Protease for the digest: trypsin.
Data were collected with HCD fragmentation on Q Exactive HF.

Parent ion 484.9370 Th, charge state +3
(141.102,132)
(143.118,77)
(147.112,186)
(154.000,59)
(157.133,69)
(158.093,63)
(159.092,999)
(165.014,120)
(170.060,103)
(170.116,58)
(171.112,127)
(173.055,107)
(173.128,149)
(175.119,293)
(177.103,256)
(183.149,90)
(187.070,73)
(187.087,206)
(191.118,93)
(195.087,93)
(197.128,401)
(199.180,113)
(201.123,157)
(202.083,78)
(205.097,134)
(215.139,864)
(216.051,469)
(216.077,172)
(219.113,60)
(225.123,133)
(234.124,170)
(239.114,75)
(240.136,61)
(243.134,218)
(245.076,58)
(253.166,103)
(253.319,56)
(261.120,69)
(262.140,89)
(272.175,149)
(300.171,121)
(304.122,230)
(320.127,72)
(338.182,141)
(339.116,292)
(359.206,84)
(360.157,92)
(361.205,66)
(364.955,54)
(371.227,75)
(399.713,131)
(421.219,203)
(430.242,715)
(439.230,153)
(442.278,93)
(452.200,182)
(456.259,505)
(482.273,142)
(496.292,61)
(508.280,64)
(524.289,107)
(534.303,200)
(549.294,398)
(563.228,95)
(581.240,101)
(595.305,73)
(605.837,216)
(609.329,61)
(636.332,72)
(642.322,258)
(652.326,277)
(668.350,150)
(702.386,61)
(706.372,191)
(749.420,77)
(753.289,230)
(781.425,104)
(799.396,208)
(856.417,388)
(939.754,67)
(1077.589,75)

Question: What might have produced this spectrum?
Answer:
1. ELLWIRPDAPSR	99%

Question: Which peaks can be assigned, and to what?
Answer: 175.12 (y1); 359.21 (y3); 430.24 (y4); 642.32 (y6); 399.71 (y7^2+); 456.26 (y8^2+); 549.29 (y9^2+); 605.84 (y10^2+); 243.13 (b2); 158.09 (y1-NH3); 225.12 (b2-H2O); 524.29 (b4-H2O); 1077.59 (b9-NH3); 215.14 (a2); 482.27 (int(IRPD)); 159.09 (Imm-W)

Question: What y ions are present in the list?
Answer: y1, y3, y4, y6, y7, y8, y9 and y10.

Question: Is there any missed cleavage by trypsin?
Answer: No missed cleavages.

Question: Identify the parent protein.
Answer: Cystathionine beta-synthase (CBS, A0A3Q1LSY7), residues 67 to 78.

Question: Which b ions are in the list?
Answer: b2.